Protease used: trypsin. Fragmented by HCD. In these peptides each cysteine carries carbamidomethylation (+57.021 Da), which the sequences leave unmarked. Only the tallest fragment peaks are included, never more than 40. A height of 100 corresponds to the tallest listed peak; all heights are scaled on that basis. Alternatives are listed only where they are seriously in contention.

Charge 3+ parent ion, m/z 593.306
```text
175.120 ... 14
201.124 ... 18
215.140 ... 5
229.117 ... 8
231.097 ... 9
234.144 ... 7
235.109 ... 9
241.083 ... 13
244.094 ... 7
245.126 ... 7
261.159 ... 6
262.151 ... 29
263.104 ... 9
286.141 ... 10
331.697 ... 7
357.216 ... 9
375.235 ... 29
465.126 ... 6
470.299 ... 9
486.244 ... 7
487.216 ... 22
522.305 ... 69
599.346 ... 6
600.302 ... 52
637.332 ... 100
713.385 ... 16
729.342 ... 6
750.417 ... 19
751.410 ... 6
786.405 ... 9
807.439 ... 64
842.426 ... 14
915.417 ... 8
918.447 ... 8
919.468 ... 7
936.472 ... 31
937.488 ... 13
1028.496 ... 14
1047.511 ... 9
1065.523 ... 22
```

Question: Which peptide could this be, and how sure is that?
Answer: NEKDIIEEGLDFLSR, probability 99%

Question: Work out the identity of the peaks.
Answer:
175.120: y1
201.124: internal-LS
229.117: internal-DI
235.109: b4-H2O 2+
244.094: b2
245.126: y2-NH3
261.159: internal-FL
262.151: y2
263.104: internal-DF
286.141: internal-GLD
357.216: internal-KDI
375.235: y3
470.299: internal-KDII
486.244: b8 2+
487.216: b4
522.305: y4
600.302: b5
637.332: y5
713.385: b6
750.417: y6
807.439: y7
842.426: b7
1028.496: b9
1047.511: y9-H2O
1065.523: y9

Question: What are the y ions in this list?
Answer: y1, y2, y3, y4, y5, y6, y7 and y9.

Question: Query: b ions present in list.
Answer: b2, b4, b5, b6, b7, b8 and b9.

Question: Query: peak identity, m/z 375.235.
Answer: The peak at m/z 375.235 is y3: the last 3 residues (LSR), charge 1+.

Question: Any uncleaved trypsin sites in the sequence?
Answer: The number of missed sites is 1: after K3.